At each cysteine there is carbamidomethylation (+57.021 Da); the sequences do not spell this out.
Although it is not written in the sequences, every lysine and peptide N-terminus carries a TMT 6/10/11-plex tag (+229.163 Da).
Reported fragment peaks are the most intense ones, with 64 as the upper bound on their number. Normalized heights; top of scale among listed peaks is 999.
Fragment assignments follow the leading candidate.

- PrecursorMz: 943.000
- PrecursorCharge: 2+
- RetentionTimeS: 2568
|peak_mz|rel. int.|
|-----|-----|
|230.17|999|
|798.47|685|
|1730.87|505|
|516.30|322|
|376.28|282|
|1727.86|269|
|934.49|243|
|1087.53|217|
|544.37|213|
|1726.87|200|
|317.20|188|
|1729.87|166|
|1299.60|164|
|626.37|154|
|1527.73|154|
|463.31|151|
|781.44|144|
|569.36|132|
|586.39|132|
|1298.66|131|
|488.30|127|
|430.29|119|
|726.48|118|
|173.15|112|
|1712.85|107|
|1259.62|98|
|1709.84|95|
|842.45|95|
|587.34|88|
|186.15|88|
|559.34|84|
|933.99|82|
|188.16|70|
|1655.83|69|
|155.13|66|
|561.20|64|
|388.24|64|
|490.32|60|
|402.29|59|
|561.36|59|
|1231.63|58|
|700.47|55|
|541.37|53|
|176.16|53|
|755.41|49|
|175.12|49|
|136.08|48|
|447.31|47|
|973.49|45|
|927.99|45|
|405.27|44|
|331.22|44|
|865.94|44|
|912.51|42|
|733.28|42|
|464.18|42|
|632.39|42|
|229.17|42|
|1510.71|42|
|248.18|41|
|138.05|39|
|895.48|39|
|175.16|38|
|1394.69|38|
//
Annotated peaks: 136.08 Imm-Y; 230.17 intact tag; 317.20 b1+; 376.28 y1+; 402.29 a2+; 430.29 b2+; 463.31 y2+; 569.36 b3-NH3+; 586.39 b3+; 626.37 y3+; 755.41 y4+; 781.44 b5-NH3+; 798.47 b5+; 842.45 y5+; 895.48 b6-NH3+; 912.51 b6+; 933.99 p-H2O++; 934.49 p-NH3++; 973.49 y6+; 1087.53 y7+; 1231.63 a9+; 1259.62 b9+; 1299.60 y9+
Putative peptide: SIRPDNMSEYSK
ID confidence: near certain
PTMs: only the fixed ones; Monoisotopic mass: 1883.9817 Da; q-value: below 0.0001; Precursor neutral mass: 1883.985 Da; Order not fixed by the main ion series: P4-D5

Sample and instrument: Sample from Homo sapiens. Experimental condition: run type: fraction series; material: cells; fraction: 4. enzyme=trypsin. Recorded with HCD fragmentation (instrument: Q Exactive HF).